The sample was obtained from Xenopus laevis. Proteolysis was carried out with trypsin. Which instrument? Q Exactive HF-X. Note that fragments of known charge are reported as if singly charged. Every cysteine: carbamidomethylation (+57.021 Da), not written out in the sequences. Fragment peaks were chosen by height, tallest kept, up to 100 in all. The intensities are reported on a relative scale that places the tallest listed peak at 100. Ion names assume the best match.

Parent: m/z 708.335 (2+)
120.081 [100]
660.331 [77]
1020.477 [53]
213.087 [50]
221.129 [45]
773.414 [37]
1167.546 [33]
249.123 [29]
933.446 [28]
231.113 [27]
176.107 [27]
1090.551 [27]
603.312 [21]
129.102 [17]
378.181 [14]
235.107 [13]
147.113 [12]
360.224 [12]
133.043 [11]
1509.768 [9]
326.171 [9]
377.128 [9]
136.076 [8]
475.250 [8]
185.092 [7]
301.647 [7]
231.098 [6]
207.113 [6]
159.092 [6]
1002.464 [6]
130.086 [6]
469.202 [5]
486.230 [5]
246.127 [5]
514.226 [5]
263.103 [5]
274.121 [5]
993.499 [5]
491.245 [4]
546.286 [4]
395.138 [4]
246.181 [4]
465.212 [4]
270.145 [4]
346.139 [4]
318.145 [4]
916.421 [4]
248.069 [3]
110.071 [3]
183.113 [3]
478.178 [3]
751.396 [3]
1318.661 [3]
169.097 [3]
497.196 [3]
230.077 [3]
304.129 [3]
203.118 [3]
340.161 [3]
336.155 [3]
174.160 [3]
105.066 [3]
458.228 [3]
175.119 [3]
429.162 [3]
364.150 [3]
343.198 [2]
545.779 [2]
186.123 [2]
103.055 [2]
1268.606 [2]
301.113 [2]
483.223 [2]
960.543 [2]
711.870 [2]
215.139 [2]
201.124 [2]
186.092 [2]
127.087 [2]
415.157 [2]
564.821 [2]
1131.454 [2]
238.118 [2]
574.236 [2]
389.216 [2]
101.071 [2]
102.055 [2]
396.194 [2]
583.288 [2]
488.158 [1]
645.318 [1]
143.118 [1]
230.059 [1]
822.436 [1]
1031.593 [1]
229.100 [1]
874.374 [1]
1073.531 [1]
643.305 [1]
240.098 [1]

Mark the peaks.
120.081: imm(F), 660.331: y7, 1020.477: y10, 221.129: a2, 773.414: y8, 1167.546: y11, 249.123: b2, 933.446: y9, 231.113: b2-H2O, 603.312: y6, 129.102: y1-H2O, 378.181: b3-H2O, 235.107: internal-FS, 147.113: y1, 360.224: y3, 133.043: imm(C(cam)), 377.128: internal-FSC-H2O, 475.250: y4, 207.113: internal-FS-CO, 1002.464: y10-H2O, 130.086: y1-NH3, 246.127: internal-CL-CO, 274.121: internal-CL, 546.286: y5, 395.138: internal-FSC, 246.181: y2, 465.212: b4-H2O, 318.145: internal-TFS-H2O, 916.421: y9-NH3, 248.069: internal-SC, 230.077: internal-DN, 336.155: internal-TFS, 458.228: y4-NH3, 343.198: y3-NH3, 301.113: internal-ADN, 483.223: b4, 396.194: b3, 230.059: internal-SC-H2O, 643.305: y7-NH3

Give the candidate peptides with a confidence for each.
#1 FTFSCLGGADNVK 0.99